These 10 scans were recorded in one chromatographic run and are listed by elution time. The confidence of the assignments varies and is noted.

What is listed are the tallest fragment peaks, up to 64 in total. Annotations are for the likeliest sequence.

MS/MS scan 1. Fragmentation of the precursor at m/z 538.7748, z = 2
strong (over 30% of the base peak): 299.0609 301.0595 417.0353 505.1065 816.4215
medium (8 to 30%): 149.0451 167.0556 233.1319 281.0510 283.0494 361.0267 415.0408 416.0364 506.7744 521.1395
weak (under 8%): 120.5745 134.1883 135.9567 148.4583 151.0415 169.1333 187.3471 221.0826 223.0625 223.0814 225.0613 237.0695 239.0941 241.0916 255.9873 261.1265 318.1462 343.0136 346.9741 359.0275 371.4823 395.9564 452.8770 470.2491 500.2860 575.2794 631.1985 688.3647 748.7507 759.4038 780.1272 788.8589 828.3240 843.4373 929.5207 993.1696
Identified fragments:
- 575.28: y5
- 688.36: y6
- 759.40: y7
- 816.42: y8
- 929.52: y9
- 261.13: b2
- 318.15: b3
- 233.13: a2
- 506.77: prec-64^2
Proposed sequence: M[Oxidation]IGAINAENK (75%)

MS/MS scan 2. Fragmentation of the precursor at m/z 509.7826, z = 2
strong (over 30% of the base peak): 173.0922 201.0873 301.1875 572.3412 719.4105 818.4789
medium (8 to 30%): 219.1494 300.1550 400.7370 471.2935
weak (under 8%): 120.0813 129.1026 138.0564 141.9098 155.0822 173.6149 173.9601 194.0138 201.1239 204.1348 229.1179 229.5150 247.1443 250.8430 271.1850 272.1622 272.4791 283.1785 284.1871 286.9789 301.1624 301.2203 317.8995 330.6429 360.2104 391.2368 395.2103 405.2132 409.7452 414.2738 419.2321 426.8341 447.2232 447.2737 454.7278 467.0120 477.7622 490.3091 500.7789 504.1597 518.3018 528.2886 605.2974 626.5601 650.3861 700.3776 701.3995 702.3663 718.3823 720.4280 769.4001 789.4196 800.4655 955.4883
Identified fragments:
- 204.13: y2
- 301.19: y3
- 414.27: y4
- 471.29: y5
- 572.34: y6
- 719.41: y7
- 360.21: y7^2
- 818.48: y8
- 409.75: y8^2
- 201.09: b2
- 300.16: b3
- 447.22: b4
- 605.30: b6
- 718.38: b7
- 129.10: y1-18
- 283.18: y3-18
- 701.40: y7-18
- 800.47: y8-18
- 400.74: y8-18^2
- 700.38: b7-18
- 173.09: a2
- 272.16: a3
- 419.23: a4
- 500.78: prec-18^2
- 155.08: internal PG
- 201.12: internal EV-28
- 219.15: internal VF-28
- 229.12: internal EV
- 247.14: internal VF
- 405.21: internal VFTG
- 120.08: imm. F
Proposed sequence: AEVFTGIPGK (99%)
Calculated monoisotopic mass: 1017.5495 Da | Stretches of unproven order: A1-E2, G9-K10

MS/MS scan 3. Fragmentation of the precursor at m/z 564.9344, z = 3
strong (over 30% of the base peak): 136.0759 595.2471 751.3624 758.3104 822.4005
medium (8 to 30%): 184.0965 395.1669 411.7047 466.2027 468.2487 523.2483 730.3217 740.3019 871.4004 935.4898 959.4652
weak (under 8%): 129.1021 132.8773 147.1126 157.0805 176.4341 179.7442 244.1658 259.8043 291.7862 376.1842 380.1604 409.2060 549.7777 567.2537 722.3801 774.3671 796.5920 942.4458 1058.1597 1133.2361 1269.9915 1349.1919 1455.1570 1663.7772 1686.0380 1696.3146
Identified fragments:
- 147.11: y1
- 409.21: y3
- 523.25: y4
- 751.36: y5
- 376.18: y5^2
- 822.40: y6
- 411.70: y6^2
- 935.49: y7
- 468.25: y7^2
- 549.78: y8^2
- 395.17: b3
- 466.20: b4
- 595.25: b5
- 758.31: b6
- 871.40: b7
- 942.45: b8
- 129.10: y1-18
- 740.30: b6-18
- 567.25: a5
- 136.08: imm. Y
Proposed sequence: HQEAEYLAK[Succinyl]NFDK (90%)
Calculated monoisotopic mass: 1691.7791 Da | Stretches of unproven order: H1-E3, F11-D12

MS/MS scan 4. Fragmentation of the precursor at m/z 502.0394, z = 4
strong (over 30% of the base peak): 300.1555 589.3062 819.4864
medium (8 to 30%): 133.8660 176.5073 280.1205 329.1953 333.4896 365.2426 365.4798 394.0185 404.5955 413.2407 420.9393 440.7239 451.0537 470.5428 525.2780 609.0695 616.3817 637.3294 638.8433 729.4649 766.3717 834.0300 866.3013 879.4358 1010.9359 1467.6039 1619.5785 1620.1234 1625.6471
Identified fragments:
- 329.20: y3
- 766.37: y7
- 879.44: y8
- 525.28: y10^2
- 589.31: y12^2
- 638.84: y13^2
- 729.46: b6
- 365.24: b6^2
Proposed sequence: KKPVLYVGAGILNHADGPR (90%)
Calculated monoisotopic mass: 2004.1269 Da | Stretches of unproven order: K1-Y6, G8-A9, G10-I11, N13-D16, G17-R19

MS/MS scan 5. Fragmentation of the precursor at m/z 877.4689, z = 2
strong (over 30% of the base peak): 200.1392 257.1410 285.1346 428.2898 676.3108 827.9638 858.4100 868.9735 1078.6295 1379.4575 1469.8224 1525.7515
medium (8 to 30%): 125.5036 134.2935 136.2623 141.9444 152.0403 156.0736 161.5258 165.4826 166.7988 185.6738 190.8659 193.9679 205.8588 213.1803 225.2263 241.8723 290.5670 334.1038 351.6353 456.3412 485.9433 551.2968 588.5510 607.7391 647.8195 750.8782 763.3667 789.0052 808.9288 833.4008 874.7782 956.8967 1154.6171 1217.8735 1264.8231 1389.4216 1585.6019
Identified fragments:
- 428.29: y4
- 1078.63: y11
- 1469.82: y13
- 808.93: y14^2
- 285.13: b2
- 676.31: b4
- 858.41: b6-18
- 257.14: a2
Proposed sequence: HFYK[Succinyl]SLPQGPAPAIK (40%)

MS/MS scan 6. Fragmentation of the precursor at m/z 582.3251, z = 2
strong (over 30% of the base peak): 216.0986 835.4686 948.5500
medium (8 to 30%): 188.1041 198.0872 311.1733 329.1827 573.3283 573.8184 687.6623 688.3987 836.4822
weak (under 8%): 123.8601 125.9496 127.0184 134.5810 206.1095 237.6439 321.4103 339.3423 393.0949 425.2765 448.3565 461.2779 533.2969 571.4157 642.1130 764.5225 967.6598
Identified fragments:
- 461.28: y4
- 688.40: y6
- 835.47: y7
- 948.55: y8
- 216.10: b2
- 329.18: b3
- 198.09: b2-18
- 311.17: b3-18
- 188.10: a2
- 573.82: prec-17^2
Proposed sequence: NTIFNLNTVK (85%)
Calculated monoisotopic mass: 1162.6346 Da | Stretches of unproven order: N1-T2, N5-L6, N7-K10

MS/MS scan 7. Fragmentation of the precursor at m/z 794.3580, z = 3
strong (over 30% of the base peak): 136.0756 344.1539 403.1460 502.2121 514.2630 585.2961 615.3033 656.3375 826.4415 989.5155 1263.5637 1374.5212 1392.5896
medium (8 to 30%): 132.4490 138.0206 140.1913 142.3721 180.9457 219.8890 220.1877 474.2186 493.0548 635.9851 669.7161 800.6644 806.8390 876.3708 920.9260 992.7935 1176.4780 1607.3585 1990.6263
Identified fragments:
- 344.15: y3
- 514.26: y5
- 585.30: y6
- 656.34: y7
- 826.44: y9
- 989.52: y10
- 403.15: b4
- 502.21: b5
- 615.30: b6
- 876.37: b8
- 1176.48: b11
- 1374.52: b13-18
- 474.22: a5
- 136.08: imm. Y
Proposed sequence: SADEVINM[Oxidation]ANDSEYGLAAGIHTS (99%)
Calculated monoisotopic mass: 2380.0489 Da | Stretches of unproven order: S1-E4, N7-M8, A9-D11, S12-E13, G15-L16, G19-I20, H21-S23

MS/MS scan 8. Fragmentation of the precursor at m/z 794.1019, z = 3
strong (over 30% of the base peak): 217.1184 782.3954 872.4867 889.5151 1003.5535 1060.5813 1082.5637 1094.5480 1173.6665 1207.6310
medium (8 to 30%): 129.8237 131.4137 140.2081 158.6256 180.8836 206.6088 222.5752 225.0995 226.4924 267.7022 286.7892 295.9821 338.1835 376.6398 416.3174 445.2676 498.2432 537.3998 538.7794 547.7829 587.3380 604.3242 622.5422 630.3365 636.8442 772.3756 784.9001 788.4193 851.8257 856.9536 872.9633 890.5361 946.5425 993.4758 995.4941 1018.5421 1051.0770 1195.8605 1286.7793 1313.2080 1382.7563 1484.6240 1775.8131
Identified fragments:
- 889.52: y9
- 445.27: y9^2
- 946.54: y10
- 1003.55: y11
- 1060.58: y12
- 1173.67: y13
- 587.34: y13^2
- 995.49: b8
- 498.24: b8^2
- 1094.55: b9
- 547.78: b9^2
- 1207.63: b10
- 604.32: b10^2
- 872.49: y9-17
- 538.78: b9-18^2
- 788.42: prec-17^3
- 225.10: internal SH
Proposed sequence: TINK[Succinyl]SHDVVIIGGGPAGYVAAIK (40%)

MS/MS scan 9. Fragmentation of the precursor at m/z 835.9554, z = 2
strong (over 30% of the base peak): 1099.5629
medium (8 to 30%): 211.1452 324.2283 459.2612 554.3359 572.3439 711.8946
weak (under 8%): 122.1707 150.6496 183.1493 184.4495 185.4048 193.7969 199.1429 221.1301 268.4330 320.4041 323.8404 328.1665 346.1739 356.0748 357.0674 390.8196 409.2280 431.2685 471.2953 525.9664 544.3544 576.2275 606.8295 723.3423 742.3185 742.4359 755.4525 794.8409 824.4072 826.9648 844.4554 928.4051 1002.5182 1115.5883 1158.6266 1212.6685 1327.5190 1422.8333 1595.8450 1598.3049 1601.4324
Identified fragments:
- 844.46: y8
- 1002.52: y10
- 1099.56: y11
- 1212.67: y12
- 606.83: y12^2
- 711.89: y14^2
- 346.17: b3
- 459.26: b4
- 572.34: b5
- 328.17: b3-18
- 554.34: b5-18
- 221.13: a2
- 431.27: a4
- 544.35: a5
- 826.96: prec-18^2
- 183.15: internal PL-28
- 211.15: internal PL
- 324.23: internal PLL
Proposed sequence: FTPLLPSAPVGTVDEK (90%)
Calculated monoisotopic mass: 1669.8927 Da | Stretches of unproven order: F1-T2, S7-A8, P9-K16

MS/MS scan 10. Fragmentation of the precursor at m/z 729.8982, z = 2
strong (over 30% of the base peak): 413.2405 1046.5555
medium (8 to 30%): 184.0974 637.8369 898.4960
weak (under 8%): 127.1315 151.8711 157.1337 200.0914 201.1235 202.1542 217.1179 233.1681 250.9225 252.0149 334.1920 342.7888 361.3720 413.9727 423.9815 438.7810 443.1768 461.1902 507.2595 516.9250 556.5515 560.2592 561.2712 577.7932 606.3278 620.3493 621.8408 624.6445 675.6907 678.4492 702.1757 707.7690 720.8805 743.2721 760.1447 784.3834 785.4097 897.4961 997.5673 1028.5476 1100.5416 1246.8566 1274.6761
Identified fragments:
- 507.26: y4
- 620.35: y5
- 1046.56: y9
- 1274.68: y10
- 637.84: y10^2
- 413.24: b3
- 1028.55: y9-18
- 157.13: a2
- 201.12: internal LS
Proposed sequence: ALK[Succinyl]PTEVLSC[Carbamidomethyl]LK (40%)

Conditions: Organism: Saccharomyces cerevisiae. Mitoplast proteins acetone-precipitated, reduced, alkylated, trypsin-digested, oxidised with H2O2, C18 SPE; 5% kept for protein background, 95% enriched with anti-succinyllysine antibody resin; LC-MS/MS on LTQ Orbitrap Elite. The sample: material: mitochondria (mitoplasts); genotype: wild type; extract: anti-succinyllysine enrichment. Protein cleavage by trypsin. Which instrument and fragmentation? LTQ Orbitrap Elite and HCD.